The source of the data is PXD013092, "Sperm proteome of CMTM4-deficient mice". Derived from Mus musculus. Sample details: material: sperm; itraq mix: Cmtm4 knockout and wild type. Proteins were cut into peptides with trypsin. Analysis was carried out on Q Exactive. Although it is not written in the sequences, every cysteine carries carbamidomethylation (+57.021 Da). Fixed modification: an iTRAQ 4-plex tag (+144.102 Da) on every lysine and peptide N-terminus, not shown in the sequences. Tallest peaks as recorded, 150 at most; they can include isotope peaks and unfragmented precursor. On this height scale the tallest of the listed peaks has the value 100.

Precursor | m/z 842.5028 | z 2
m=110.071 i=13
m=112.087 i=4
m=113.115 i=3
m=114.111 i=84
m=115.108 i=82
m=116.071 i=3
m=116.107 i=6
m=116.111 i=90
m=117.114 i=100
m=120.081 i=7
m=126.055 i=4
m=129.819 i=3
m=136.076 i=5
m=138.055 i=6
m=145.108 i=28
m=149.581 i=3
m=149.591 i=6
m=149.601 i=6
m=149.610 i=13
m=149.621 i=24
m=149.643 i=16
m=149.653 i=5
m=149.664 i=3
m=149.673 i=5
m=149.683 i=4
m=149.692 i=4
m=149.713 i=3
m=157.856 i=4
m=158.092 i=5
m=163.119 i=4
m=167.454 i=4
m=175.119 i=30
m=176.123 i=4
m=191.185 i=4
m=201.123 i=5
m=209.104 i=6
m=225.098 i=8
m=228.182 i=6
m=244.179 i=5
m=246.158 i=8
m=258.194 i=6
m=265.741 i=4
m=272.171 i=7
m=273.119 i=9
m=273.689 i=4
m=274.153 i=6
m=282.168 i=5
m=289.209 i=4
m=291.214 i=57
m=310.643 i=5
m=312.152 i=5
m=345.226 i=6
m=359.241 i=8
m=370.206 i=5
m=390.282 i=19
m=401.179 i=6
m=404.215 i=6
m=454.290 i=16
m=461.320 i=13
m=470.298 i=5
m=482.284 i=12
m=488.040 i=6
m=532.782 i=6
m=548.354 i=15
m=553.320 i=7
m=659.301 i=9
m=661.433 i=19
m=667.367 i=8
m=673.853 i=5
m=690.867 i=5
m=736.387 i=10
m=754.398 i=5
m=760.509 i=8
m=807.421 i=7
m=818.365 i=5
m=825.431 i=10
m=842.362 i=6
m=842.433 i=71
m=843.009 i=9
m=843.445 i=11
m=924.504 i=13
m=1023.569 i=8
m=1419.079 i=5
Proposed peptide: LSHANSAVVLSAVK, probability 99%
Mods: only the fixed ones
Theoretical neutral mass: 1682.9923 Da
Error: -0.7 ppm
Share of listed intensity explained: 62%
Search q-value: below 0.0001
Ion assignments: y1 (291.214), y2 (390.282), y3 (461.320), y4 (548.354), y5 (661.433), y6 (760.509), b1 (258.194), b2 (345.226), b3 (482.284), b4 (553.320), b5 (667.367), b6 (754.398), b7 (825.431), b8 (924.504), b9 (1023.569), b6-18 (736.387), b7-18 (807.421), b7-18^2 (404.215), a3 (454.290), LS internal (201.123), HA internal (209.104), SH internal (225.098), ANS internal (273.119), imm(H) (110.071), tag ion (145.108), tag reporter (114.111), tag reporter (115.108), tag reporter (116.107), tag reporter (116.111), tag reporter (117.114)